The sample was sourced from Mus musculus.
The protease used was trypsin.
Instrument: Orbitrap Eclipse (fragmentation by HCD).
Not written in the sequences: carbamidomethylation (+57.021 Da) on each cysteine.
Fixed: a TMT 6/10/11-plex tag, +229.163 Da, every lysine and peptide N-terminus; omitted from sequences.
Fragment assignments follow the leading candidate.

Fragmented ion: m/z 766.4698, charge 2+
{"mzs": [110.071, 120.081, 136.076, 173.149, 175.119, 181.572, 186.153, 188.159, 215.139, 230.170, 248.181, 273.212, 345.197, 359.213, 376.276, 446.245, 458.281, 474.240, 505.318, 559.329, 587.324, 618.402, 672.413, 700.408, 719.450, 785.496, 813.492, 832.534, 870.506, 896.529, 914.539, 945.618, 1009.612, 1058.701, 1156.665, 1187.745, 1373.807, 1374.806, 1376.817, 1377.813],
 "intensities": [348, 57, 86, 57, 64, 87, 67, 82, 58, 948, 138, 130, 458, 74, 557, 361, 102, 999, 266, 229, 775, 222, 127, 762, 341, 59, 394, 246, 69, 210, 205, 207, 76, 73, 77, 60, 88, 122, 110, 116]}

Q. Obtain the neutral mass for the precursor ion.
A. (m/z − 1.00728) × 2 = 1530.925 Da.

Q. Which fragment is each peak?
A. 215.139 (internal LT) | 230.170 (intact tag) | 345.197 (b1) | 376.276 (y1) | 446.245 (a2) | 474.240 (b2) | 505.318 (y2) | 559.329 (a3) | 587.324 (b3) | 618.402 (y3) | 672.413 (a4) | 700.408 (b4) | 719.450 (y4) | 785.496 (a5) | 813.492 (b5) | 832.534 (y5) | 896.529 (b6-H2O) | 914.539 (b6) | 945.618 (y6) | 1009.612 (b7-H2O) | 1058.701 (y7) | 1156.665 (b8) | 1187.745 (y8)

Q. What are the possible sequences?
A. DEILLTLEK [99%]

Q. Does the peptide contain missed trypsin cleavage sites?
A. No missed cleavages.

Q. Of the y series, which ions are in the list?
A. y1, y2, y3, y4, y5, y6, y7 and y8.